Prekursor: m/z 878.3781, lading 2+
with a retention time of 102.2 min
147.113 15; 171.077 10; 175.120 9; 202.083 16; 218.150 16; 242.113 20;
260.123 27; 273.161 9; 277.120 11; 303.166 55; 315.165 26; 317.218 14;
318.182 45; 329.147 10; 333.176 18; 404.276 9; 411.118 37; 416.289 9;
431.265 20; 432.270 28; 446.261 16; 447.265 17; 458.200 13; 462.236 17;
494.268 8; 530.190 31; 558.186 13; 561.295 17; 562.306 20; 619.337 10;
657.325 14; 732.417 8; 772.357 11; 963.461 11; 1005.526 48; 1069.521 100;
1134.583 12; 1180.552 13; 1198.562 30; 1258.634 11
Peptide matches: {"TSAC[Trioxidation]FEPSLDYM[Oxidation]VTK": "probable, 90%"}
PTMs: trioxidation on C4 and oxidation on M12 | Formula: C74H114N16O29S2 | Error: +2.1 ppm | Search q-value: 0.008 | Species: Rattus norvegicus | Precursor neutral mass: 1754.742 Da | Order not shown by the fragments: T1-A3, P7-L9, M12-T14
Annotated peaks: 147.113 = y1 | 171.077 = b2-H2O | 242.113 = b3-H2O | 260.123 = b3 | 411.118 = b4 | 494.268 = y4 | 530.190 = a5 | 558.186 = b5 | 657.325 = y5 | 772.357 = y6 | 1005.526 = y9-CH4SO | 1069.521 = y9 | 1180.552 = y10-H2O | 1198.562 = y10

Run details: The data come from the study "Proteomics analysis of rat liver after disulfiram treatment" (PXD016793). The material is from Rattus norvegicus. Liver homogenized in sodium deoxycholate buffer, reduced/alkylated (TCEP, chloroacetamide), trypsin digested, SDB-RPS StageTip cleanup; nanoLC C18 120 min gradient, Q Exactive HF-X DDA top20 HCD positive mode; MaxQuant LFQ. Recorded for this sample: strain: Sprague-Dawley; material: liver; treatment: disulfiram; dose: 100 mg/kg body weight; medium: standard diet; time: 12 weeks. Enzyme used for proteolysis: trypsin. Frag. method: HCD.